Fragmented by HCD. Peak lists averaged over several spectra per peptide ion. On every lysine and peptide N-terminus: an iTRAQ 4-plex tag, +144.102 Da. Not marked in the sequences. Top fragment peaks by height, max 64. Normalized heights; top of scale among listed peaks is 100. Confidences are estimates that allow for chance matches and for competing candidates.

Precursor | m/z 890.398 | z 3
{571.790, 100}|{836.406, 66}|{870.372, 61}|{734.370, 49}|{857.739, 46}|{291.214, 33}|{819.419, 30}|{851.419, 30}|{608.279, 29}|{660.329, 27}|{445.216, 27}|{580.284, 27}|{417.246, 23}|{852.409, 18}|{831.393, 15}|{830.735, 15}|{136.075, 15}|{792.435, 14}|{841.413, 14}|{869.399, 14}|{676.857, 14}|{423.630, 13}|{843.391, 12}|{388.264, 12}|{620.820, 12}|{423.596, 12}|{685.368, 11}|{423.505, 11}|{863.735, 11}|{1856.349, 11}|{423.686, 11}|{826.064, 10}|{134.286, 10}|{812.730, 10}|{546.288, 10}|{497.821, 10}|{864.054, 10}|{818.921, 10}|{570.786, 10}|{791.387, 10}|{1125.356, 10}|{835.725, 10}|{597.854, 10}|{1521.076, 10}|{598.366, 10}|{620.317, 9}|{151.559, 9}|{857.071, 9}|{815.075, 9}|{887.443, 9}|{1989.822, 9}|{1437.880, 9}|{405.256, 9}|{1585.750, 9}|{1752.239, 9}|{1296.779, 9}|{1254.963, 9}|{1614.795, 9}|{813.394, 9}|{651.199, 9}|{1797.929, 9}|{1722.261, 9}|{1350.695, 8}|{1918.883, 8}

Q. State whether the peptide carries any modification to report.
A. Yes, namely oxidation on M12 and phosphorylation on S14.

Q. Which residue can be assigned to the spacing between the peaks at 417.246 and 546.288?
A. It works out to 129.042, which fits glutamate (E) (residue mass 129.043).

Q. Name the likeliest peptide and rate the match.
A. EGNYFDKPLDNM[Oxidation]NS[Phospho]NELER
Confidence in the match: 0.99

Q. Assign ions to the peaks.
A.
y3 +LER 417.246
y4 +E 546.288
y5 +N 660.329
b3 +EGN 445.216
b4 +Y 608.279
b6 +FD 870.372
b7^2 +K 571.790
b8^2 +P 620.317
b9^2 +L 676.857
b10^2 +D 734.370
b11^2 +N 791.387
y7-98 843.391
y13-98^2 851.419
a4 580.284
prec-98^3 857.739
int DKPL 598.366
Y immonium 136.075
b8^2+i 620.820

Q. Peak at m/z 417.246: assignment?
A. The signal at m/z 417.246 is annotated y3: the last 3 residues (LER), charge 1+.